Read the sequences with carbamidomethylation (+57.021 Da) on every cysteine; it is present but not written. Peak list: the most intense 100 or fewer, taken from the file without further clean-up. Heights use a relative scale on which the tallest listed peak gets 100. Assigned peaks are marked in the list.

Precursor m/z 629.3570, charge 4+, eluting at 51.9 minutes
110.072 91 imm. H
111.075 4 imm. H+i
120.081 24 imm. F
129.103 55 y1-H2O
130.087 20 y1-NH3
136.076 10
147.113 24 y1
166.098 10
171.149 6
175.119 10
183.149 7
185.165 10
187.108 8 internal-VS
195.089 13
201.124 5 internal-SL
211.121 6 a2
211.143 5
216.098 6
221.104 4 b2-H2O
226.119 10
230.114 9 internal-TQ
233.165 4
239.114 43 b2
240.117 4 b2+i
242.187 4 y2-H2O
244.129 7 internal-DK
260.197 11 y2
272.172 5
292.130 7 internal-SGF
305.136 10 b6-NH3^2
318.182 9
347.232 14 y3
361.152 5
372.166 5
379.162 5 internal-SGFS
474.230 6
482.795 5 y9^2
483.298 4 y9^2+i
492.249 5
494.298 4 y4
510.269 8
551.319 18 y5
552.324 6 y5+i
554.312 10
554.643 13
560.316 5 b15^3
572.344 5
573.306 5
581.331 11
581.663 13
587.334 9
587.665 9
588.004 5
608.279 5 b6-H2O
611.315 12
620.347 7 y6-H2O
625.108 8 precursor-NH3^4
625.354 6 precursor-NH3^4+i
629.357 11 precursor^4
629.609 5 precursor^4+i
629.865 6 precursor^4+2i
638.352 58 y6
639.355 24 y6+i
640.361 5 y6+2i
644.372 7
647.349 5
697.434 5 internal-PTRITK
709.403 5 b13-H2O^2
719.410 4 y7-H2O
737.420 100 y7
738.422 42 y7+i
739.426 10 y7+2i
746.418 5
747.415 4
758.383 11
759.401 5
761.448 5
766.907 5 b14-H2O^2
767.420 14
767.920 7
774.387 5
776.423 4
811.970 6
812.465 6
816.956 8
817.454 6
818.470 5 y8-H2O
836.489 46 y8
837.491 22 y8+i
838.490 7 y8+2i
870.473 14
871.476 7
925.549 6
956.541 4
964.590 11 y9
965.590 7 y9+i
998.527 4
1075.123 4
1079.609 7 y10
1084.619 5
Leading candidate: HTQTGTPTRITKLDKVVSGFSLK (near certain)
Modifications: none
Chemical formula: C111H188N32O34
Explained intensity: 69%
Bonds covered: 11 of 22
Organism: Homo sapiens

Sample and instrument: The biological material was derived from Homo sapiens. The proteins underwent trypsin digestion. The method of fragmentation was HCD.